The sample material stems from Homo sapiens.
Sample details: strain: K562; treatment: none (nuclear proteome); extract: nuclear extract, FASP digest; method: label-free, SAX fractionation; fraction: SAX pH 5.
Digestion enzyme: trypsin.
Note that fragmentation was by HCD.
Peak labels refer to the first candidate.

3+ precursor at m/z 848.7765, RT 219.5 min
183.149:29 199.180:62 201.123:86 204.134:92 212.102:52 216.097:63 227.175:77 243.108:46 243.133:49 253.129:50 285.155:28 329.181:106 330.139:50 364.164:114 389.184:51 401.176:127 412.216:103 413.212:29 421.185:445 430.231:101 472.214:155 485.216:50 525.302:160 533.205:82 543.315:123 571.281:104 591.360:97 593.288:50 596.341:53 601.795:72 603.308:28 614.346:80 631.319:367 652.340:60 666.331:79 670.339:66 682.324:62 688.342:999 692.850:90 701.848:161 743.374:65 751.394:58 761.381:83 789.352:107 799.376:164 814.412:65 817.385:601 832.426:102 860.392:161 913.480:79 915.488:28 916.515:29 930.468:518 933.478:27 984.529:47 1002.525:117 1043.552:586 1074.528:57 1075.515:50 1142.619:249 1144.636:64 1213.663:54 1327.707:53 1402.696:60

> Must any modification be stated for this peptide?
Modified: yes (oxidation on M7 and carbamidomethylation on C23).

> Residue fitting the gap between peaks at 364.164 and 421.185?
Spacing 57.021 -> glycine (G), residue mass 57.021.

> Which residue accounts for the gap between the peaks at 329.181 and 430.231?
The residue matching the gap of 101.050 is threonine (T), residue mass 101.048.

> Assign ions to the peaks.
204.13  y2
364.16  y3
421.19  y4
631.32  y6
688.34  y7
817.39  y8
930.47  y9
1043.55  y10
1142.62  y11
1213.66  y12
1327.71  y13
201.12  b2
329.18  b3
430.23  b4
543.32  b5
614.35  b6
761.38  b7
832.43  b8
1002.53  b10
1402.70  b14
799.38  y8-H2O
412.22  b4-H2O
525.30  b5-H2O
596.34  b6-H2O
743.37  b7-H2O
814.41  b8-H2O
913.48  b9-H2O
199.18  internal LL-CO
216.10  internal SQ
227.18  internal LL
243.11  internal QN
243.13  internal LE
285.16  internal NAV
330.14  internal SQN
389.18  internal AM[Oxidation]AV
401.18  internal ASQN
413.21  internal QNAV
485.22  internal PIGC[Carbamidomethyl]G

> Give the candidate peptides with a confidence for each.
SLQTLAM[Oxidation]AVASQNAVLLEGPIGC[Carbamidomethyl]GK [0.99]

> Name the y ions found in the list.
y2, y3, y4, y6, y7, y8, y9, y10, y11, y12 and y13.